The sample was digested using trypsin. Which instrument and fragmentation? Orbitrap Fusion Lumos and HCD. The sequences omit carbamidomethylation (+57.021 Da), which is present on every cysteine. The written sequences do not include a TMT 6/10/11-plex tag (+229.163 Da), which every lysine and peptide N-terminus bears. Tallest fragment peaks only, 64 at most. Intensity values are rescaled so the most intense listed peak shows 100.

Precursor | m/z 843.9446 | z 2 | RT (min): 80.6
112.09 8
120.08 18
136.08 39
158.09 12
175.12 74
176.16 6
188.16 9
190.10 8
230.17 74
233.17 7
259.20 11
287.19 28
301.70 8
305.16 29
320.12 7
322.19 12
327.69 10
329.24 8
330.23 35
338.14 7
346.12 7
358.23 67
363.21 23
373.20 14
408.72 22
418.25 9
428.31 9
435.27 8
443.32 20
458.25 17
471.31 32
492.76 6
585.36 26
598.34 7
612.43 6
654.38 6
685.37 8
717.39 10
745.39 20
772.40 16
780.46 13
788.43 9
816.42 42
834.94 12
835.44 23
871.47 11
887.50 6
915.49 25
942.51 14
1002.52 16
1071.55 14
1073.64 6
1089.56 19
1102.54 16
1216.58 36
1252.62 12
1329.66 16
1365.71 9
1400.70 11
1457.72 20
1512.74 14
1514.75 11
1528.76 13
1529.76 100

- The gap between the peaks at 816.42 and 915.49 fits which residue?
  The gap comes to 99.07. The residue that fits is valine (V), residue mass 99.07.

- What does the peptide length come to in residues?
  Length: 13 residues.

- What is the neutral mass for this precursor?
  A neutral mass of 1685.875 Da follows from (m/z − 1.00728) × 2.

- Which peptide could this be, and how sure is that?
  1. GAINCAVSSYLFR, 99%

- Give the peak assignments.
  112.09  imm. R-NH3
120.08  imm. F
136.08  imm. Y
158.09  y1-NH3
175.12  y1
230.17  cleaved tag
259.20  a1
287.19  b1
305.16  y2-NH3
320.12  internal SSY-H2O
322.19  y2
330.23  a2
338.14  internal SSY
346.12  internal NCA
358.23  b2
418.25  y3-NH3
435.27  y3
443.32  a3
471.31  b3
585.36  b4
598.34  y4
685.37  y5
717.39  a5
745.39  b5
772.40  y6
788.43  a6
816.42  b6
834.94  p-H2O²⁺
835.44  p-NH3²⁺
871.47  y7
887.50  a7
915.49  b7
942.51  y8
1002.52  b8
1071.55  b9-H2O
1089.56  b9
1102.54  y9
1216.58  y10
1252.62  b10
1329.66  y11
1365.71  b11
1400.70  y12

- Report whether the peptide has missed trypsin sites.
  None.

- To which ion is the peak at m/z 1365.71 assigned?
  m/z 1365.71 corresponds to b11, i.e. the first 11 residues (GAINCAVSSYL), charge 1+.